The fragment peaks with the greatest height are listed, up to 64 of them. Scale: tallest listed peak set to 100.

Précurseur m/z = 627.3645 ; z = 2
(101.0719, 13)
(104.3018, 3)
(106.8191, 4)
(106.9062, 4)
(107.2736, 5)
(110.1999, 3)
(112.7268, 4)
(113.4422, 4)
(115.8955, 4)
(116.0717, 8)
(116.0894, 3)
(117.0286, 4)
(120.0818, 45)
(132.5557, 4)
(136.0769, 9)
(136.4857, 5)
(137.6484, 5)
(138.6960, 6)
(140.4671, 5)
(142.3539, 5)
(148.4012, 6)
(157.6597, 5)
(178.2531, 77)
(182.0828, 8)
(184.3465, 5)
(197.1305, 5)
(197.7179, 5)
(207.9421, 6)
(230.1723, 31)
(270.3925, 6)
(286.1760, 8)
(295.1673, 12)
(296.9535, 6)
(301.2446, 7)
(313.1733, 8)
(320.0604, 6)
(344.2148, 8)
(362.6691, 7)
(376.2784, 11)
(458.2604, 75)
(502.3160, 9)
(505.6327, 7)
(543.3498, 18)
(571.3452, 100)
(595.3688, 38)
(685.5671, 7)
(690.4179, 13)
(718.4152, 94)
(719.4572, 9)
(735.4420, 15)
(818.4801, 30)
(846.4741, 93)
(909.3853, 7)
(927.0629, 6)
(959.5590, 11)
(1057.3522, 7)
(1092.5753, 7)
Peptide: (+229.16)-NNLFQILY - 0.99
Mods: a TMT 6/10/11-plex tag on the N-terminus | Molecular formula: C57[13C]4H93N12[15N]O15 | Calculated monoisotopic mass: 1252.7019 Da | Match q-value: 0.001 | Protein: GP21 protein (Dhaf_4387, B8FVJ0) | Protein positions: 89-96 | Organism: Desulfitobacterium hafniense | Residues whose order the peaks leave open: none
Peak labels: 182.08: y1, 295.17: y2, 344.21: b1, 458.26: b2, 571.35: b3, 718.42: b4, 846.47: b5, 959.56: b6, 543.35: a3, 690.42: a4, 818.48: a5, 101.07: imm. Q, 120.08: imm. F, 136.08: imm. Y, 230.17: intact tag

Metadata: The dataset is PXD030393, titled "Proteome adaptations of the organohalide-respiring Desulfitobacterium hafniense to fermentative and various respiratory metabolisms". Species sampled: Desulfitobacterium hafniense DCB-2. Recorded for this sample: strain: DCB-2; material: cells; extract: OFF-Gel peptide fraction; fraction: 07. The protease used was trypsin. The measurements used Orbitrap Fusion Lumos as the mass spectrometer and HCD for fragmentation.